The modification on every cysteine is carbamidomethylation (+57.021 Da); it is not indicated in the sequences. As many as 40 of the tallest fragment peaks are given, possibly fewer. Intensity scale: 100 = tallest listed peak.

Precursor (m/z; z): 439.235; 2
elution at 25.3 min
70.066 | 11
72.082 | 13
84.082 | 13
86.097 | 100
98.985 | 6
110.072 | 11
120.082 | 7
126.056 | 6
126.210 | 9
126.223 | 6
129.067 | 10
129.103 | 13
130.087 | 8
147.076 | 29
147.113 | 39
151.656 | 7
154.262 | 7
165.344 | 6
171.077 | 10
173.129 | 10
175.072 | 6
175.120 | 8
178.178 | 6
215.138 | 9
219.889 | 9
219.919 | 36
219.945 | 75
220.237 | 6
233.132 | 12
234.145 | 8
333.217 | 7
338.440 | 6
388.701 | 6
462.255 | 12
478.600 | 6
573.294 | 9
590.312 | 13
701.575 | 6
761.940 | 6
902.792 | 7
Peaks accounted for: 147.11 = y1, 234.15 = y2, 333.22 = y3, 462.26 = y4, 590.31 = y5, 175.07 = b2, 129.10 = y1-H2O, 130.09 = y1-NH3, 573.29 = y5-NH3, 147.08 = a2, 72.08 = V immonium, 84.08 = K-NH3 immonium, 86.10 = L/I immonium
Best match: SSLQEVSK [0.99]
Mods: none
Elemental formula: C36H64N10O15
Calculated monoisotopic mass: 876.4553 Da
Share of listed intensity explained: 47%
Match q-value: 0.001
Species: Drosophila melanogaster
Residues whose order the peaks leave open: none

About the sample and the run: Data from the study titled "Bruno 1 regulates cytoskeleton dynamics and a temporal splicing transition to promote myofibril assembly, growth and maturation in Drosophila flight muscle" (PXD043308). The biological source of the sample is Drosophila melanogaster. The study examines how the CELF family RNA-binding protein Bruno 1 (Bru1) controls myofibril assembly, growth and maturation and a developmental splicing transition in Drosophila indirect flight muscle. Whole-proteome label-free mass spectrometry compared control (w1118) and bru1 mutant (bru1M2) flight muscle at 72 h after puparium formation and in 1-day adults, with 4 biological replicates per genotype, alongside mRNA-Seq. Sample conditions: material: flight muscle. The proteins were cleaved with trypsin. MS2 spectra: HCD, acquired on Q Exactive HF.